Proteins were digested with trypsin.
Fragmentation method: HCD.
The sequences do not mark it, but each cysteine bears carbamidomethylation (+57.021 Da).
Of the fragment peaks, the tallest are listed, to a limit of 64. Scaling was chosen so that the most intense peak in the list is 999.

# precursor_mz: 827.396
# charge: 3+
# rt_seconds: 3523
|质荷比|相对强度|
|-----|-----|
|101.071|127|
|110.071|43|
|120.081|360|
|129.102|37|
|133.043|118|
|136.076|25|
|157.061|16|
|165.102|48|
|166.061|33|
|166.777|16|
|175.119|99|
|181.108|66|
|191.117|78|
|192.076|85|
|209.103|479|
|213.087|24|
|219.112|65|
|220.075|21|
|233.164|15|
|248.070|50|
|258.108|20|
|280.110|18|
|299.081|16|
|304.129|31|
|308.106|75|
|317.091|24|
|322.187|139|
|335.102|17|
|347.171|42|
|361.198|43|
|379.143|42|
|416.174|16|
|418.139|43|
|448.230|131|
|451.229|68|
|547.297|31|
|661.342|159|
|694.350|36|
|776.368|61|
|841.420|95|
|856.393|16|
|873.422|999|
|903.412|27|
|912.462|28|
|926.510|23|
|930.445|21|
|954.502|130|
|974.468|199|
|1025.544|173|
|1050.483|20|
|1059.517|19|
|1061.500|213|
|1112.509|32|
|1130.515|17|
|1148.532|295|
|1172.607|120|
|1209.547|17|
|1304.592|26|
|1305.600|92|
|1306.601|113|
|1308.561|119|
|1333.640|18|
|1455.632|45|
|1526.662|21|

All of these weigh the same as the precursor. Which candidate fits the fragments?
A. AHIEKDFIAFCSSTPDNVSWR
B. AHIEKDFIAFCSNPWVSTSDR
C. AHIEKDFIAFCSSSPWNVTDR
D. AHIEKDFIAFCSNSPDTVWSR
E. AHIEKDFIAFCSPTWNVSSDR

AHIEKDFIAFCSSTPDNVSWR, choice A.

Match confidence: very high
Assignments: 873.422 y7, 209.103 b2, 120.081 F immonium, 1148.532 y10, 1061.500 y9, 974.468 y8, 1025.544 b9, 661.342 y5, 322.187 b3, 448.230 y3, 954.502 b8, 1172.607 b10, 1308.561 y11, 133.043 C(cam) immonium, 175.119 y1, 841.420 b7, 191.117 int(AF-CO), 308.106 int(FC), 451.229 b4, 181.108 a2, 219.112 int(AF), 776.368 y6, 248.070 int(CS), 1455.632 y12, 361.198 y2, 110.071 H immonium, 379.143 int(AFC), 694.350 b6, 547.297 y4, 317.091 int(CSS-H2O), 213.087 int(PD), 926.510 a8, 220.075 int(CS-CO), 1526.662 y13, 280.110 int(FC-CO), 1130.515 y10-H2O, 335.102 int(CSS), 416.174 int(DNVS), 856.393 y7-NH3